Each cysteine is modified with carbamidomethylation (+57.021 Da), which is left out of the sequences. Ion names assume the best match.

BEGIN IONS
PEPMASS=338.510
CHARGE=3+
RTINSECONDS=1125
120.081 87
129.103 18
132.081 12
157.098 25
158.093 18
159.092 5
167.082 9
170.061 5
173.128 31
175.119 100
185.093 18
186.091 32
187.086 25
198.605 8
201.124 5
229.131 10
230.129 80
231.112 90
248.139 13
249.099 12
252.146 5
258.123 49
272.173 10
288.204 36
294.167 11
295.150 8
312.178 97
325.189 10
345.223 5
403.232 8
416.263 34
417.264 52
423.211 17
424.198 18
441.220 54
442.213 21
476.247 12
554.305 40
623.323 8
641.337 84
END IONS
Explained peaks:
m/z 120.081: imm F
m/z 157.098: internal PS-CO
m/z 158.093: y1-NH3+
m/z 167.082: internal PS-H2O
m/z 173.128: internal SL-CO
m/z 175.119: y1+
m/z 185.093: internal PS
m/z 201.124: internal SL
m/z 248.139: a2+
m/z 258.123: b2-H2O+
m/z 294.167: y2-H2O+
m/z 295.150: y2-NH3+
m/z 312.178: y2+
m/z 423.211: y3-H2O+
m/z 424.198: y3-NH3+
m/z 441.220: y3+
m/z 442.213: b4-H2O+
m/z 554.305: y4+
m/z 623.323: y5-H2O+
m/z 641.337: y5+
Rank 1: QFPSLEHR
Conf.: very strong
Theoretical neutral mass: 1012.5090 Da | Cleavages seen: 5 of 7 | Source protein: Coagulation factor XI (F11, P03951) | Protein positions: 155-162 | Species: Homo sapiens | Measured neutral mass: 1012.508 Da

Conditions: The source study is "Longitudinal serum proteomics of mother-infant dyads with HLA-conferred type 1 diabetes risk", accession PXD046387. Taxonomy: Homo sapiens. Recorded for this sample: material: serum; clinical group: HLA-conferred type 1 diabetes risk. Protease: trypsin. How were the spectra acquired? On Q Exactive HF, using HCD.